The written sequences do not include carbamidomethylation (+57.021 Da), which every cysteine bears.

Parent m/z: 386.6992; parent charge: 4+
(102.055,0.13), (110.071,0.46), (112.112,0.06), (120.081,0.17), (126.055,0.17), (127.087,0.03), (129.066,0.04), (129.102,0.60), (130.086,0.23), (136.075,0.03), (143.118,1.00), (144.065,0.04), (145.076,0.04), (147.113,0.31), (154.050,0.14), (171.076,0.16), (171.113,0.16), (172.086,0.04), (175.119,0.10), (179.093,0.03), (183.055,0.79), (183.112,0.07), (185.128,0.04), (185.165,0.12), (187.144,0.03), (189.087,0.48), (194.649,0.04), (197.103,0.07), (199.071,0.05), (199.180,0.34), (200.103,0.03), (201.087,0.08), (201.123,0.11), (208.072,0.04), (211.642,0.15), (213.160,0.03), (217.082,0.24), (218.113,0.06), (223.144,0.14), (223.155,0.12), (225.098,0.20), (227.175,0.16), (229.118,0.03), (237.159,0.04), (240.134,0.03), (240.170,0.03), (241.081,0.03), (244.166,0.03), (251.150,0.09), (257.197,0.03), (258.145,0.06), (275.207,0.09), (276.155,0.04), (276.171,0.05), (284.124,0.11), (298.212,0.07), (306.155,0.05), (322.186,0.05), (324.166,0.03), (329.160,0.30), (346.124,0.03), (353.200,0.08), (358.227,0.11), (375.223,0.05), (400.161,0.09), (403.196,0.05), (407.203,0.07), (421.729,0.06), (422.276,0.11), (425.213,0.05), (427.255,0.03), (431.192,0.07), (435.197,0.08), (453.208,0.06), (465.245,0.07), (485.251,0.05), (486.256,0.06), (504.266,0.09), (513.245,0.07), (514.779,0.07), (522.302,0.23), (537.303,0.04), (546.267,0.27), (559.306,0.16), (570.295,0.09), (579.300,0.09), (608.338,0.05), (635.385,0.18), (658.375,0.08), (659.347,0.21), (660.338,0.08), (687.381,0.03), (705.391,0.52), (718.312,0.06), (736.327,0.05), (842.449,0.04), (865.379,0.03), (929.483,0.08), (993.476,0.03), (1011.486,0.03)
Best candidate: GLSEEVSHPADFKK (0.99)
Modified residues: none; Elemental formula: C68H106N18O23; Calculated monoisotopic mass: 1542.7678 Da; Precursor error: -0.1 ppm; Bond coverage: 12 of 13; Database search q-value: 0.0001; Protein match: Cardiomyopathy-associated protein 5 (CMYA5, Q8N3K9); Species: Homo sapiens; Observed mass: 1542.768 Da; Order not shown by the fragments: G1-L2
Peaks accounted for: 147.113 -> y1 | 275.207 -> y2 | 422.276 -> y3 | 211.642 -> y3(2+) | 537.303 -> y4 | 608.338 -> y5 | 705.391 -> y6 | 353.200 -> y6(2+) | 842.449 -> y7 | 421.729 -> y7(2+) | 929.483 -> y8 | 465.245 -> y8(2+) | 514.779 -> y9(2+) | 579.300 -> y10(2+) | 171.113 -> b2 | 258.145 -> b3 | 129.102 -> y1-18 | 130.086 -> y1-17 | 257.197 -> y2-18 | 687.381 -> y6-18 | 570.295 -> y10-18(2+) | 240.134 -> b3-18 | 143.118 -> a2 | 284.124 -> int. PAD | 306.155 -> int. HPA | 324.166 -> int. VSH | 346.124 -> int. SEE | 431.192 -> int. PADF | 453.208 -> int. EVSH | 102.055 -> immonium E | 110.071 -> immonium H | 120.081 -> immonium F

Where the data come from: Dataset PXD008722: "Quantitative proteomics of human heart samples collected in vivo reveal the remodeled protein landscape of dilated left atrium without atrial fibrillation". In terms of species, the sample is from Homo sapiens. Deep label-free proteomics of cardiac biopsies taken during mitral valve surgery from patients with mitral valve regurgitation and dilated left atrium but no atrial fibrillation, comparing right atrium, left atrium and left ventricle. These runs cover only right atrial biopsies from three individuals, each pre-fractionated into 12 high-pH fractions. Sample conditions: material: right atrium biopsy; clinical group: mitral valve regurgitation; fraction: 10. Enzyme used for proteolysis: trypsin. MS2 spectra: HCD, acquired on Q Exactive.